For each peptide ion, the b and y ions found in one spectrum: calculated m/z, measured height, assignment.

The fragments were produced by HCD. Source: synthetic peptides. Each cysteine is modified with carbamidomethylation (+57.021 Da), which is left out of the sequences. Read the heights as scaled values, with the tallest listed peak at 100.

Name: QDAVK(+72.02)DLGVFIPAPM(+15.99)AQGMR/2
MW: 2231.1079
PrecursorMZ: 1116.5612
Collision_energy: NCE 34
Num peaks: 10
175.1190 43 y1
244.0928 31 b2
315.1299 70 b3
414.1983 26 b4
806.3647 11 y7
899.4469 9 b8
974.4547 100 y9
1087.5387 22 y10
1234.6071 45 y11
1390.6970 24 y13

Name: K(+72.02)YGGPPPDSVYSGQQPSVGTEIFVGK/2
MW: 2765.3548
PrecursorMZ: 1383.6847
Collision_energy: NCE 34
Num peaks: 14
147.1128 18 y1
204.1343 91 y2
303.2027 58 y3
364.1867 17 b2
421.2082 23 b3
450.2711 79 y4
478.2296 44 b4
563.3552 36 y5
575.2824 38 b5
672.3351 17 b6
692.3978 19 y6
850.4669 73 y8
884.4149 17 b8
1133.6201 100 y11

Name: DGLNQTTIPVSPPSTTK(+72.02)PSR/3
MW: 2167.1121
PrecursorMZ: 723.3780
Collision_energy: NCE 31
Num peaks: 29
175.1190 33 y1
262.1510 5 y2
286.1397 11 b3
359.2037 20 y3
381.2112 3 y6^2
473.2536 23 y8^2
521.7800 100 y9^2
528.2413 15 b5
565.2960 20 y10^2
614.8303 1 y11^2
629.2889 3 b6
663.3566 3 y12^2
719.8986 2 y13^2
730.3366 7 b7
761.4152 8 y6
820.9464 3 y15^2
843.4207 12 b8
848.4472 10 y7
905.4651 3 b17^2
940.4734 1 b9
945.5000 56 y8
953.9915 3 b18^2
998.5391 1 y18^2
1039.5419 1 b10
1042.5527 24 y9
1126.5739 3 b11
1129.5848 15 y10
1228.6532 3 y11
1325.7059 3 y12

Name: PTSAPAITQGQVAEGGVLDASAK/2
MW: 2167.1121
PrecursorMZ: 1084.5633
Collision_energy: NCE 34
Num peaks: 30
147.1128 23 y1
199.1077 27 b2
218.1499 25 y2
286.1397 44 b3
305.1819 32 y3
357.1768 51 b4
376.2191 53 y4
454.2296 11 b5
491.2460 34 y5
525.2667 36 b6
604.3301 40 y6
638.3508 32 b7
703.3985 10 y7
739.3985 8 b8
760.4199 16 y8
817.4414 70 y9
867.4570 15 b9
906.4785 35 y19^2
924.4785 9 b10
946.4840 42 y10
1017.5211 98 y11
1052.5371 7 b11
1116.5895 41 y12
1244.6481 14 y13
1301.6696 75 y14
1429.7281 26 y15
1530.7759 100 y16
1643.8599 19 y17
1714.8970 11 y18
1811.9498 44 y19